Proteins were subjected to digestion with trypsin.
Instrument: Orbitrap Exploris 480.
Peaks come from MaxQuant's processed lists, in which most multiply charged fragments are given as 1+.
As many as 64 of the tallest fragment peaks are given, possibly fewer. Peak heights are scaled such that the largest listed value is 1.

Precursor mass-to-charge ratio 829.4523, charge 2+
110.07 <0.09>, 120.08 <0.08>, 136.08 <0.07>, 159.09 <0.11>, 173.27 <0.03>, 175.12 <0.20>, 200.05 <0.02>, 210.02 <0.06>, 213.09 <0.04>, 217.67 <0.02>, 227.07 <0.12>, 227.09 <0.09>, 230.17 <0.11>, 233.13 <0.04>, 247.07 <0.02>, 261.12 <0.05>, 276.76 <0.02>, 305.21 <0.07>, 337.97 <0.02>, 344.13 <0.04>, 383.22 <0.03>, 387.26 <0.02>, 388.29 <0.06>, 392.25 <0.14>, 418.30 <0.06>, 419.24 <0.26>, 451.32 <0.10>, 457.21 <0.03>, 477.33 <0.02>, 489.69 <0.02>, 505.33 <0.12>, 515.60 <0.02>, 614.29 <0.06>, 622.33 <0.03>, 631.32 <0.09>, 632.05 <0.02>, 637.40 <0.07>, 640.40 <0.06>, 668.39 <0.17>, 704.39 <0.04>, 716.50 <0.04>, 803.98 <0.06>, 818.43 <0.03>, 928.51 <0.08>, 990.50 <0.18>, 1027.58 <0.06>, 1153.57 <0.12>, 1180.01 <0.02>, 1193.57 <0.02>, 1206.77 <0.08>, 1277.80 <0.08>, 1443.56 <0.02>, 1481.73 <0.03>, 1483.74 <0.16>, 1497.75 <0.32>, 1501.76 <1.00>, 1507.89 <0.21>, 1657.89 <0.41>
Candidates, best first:
1) [+304.2071]-SIYPYVPDMIR - very strong, 99%
Theoretical neutral mass: 1656.8870 Da; Error: +1.8 ppm; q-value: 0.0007
Annotated peaks: 136.08 immonium Y, 175.12 y1, 305.21 whole tag, 344.13 int. PDM, 392.25 b1, 419.24 y3, 457.21 int. PDMI, 477.33 a2, 505.33 b2, 614.29 y5-NH3, 631.32 y5, 640.40 a3, 668.39 b3, 928.51 b5, 990.50 y8, 1027.58 b6, 1153.57 y9, 1657.89 parent